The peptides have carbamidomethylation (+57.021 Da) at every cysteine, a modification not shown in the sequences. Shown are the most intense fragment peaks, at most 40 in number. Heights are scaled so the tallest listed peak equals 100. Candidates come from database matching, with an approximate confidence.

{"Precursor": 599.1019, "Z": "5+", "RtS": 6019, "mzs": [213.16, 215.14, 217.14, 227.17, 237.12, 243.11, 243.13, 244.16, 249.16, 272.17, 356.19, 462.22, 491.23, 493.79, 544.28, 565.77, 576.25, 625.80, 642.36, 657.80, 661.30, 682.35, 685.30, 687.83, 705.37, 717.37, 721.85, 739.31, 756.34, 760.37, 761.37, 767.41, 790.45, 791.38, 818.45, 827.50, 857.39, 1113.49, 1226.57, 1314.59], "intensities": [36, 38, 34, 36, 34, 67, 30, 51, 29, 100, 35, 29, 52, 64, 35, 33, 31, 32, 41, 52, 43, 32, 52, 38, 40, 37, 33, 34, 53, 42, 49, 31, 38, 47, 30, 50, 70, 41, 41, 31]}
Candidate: ALSDHHVYLEGTLLKPNM(ox)VTAGHSCPK, 0.90
Mods: oxidation on M18 | Molecular formula: C130H207N37O40S2 | Monoisotopic mass: 2990.4742 Da | Precursor error: -0.4 ppm | Matched intensity: 34% | Backbone bonds with an ion: 10 of 26 | From protein: Fructose-bisphosphate aldolase (ALDOA, A0A671VEZ0) | Location: 216-242 | Protein's organism: Sparus aurata | Measured neutral mass: 2990.473 Da | Order not fixed by the main ion series: A1-H6, L9-L14, P16-V19, G22-H23, S24-C25, P26-K27
Annotation:
mz,ion
244.16,y2
462.22,b8^2+
491.23,y4
625.80,y12-CH4SO^2+
657.80,y12^2+
661.30,b6
685.30,y6
721.85,y13^2+
739.31,y7-NH3
756.34,y7
760.37,b7
857.39,y8
1314.59,y12

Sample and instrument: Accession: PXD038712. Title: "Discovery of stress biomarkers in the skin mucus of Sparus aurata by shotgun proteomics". Derived from Sparus aurata. Sample details: material: skin mucus; treatment: hypoxia. Cleaved with trypsin. The peptides were measured on Q Exactive.